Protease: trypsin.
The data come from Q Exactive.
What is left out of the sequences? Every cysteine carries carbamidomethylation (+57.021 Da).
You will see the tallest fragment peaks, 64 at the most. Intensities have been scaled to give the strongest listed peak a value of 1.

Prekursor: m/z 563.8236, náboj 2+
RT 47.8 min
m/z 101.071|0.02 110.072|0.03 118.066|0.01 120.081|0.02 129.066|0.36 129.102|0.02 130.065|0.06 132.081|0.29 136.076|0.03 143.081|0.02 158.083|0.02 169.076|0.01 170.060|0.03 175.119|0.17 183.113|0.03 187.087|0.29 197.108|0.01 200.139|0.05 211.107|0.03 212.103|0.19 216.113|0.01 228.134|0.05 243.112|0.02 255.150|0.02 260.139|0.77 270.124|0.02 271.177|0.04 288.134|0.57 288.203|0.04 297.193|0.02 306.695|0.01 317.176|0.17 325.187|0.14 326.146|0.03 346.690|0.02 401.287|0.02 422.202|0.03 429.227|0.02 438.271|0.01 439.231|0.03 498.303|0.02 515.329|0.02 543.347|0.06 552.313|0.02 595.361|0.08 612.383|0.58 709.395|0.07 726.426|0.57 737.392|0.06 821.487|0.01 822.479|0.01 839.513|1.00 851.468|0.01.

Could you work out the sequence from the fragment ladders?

With a charge of 2+, the precursor at m/z 563.8236 amounts to 1125.633 Da as a neutral molecule.

Stepping through the y ions from the C-terminus, beginning from water plus a proton (19.018):
y1 175.119: +156.101 = R
y2 288.203: +113.084 = L/I
y3 401.287: +113.084 = L/I
y4 515.329: +114.042 = N
y5 612.383: +97.054 = P
y6 726.426: +114.043 = N
y7 839.513: +113.087 = L/I
Remaining mass between the last y ion and MH+: 287.13 = possibly M + R, or T + W (order not shown)

Putting the steps together: [287.13 Da]LNPNLLR. This is not a full sequence. L = Leu or Ile.

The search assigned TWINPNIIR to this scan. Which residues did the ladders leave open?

The gap of 287.13 is TW, calculated 287.127.
The peptide's calculated mass is 1125.629 Da.

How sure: 99%
Marked peaks: {"y7": 839.513, "a2": 260.139, "y5": 612.383, "y6": 726.426, "b2": 288.134, "internal-NP": 212.103, "y1": 175.119, "internal-INP": 325.187, "y5-NH3": 595.361, "y6-NH3": 709.395, "internal-IN-CO": 200.139, "internal-IN": 228.134, "y2-NH3": 271.177, "y2": 288.203, "internal-INPN": 439.231, "internal-NPN": 326.146, "y4": 515.329, "b2-H2O": 270.124, "y4-NH3": 498.303, "y3": 401.287, "y7-NH3": 822.479, "y5 2+": 306.695, "internal-PNII": 438.271}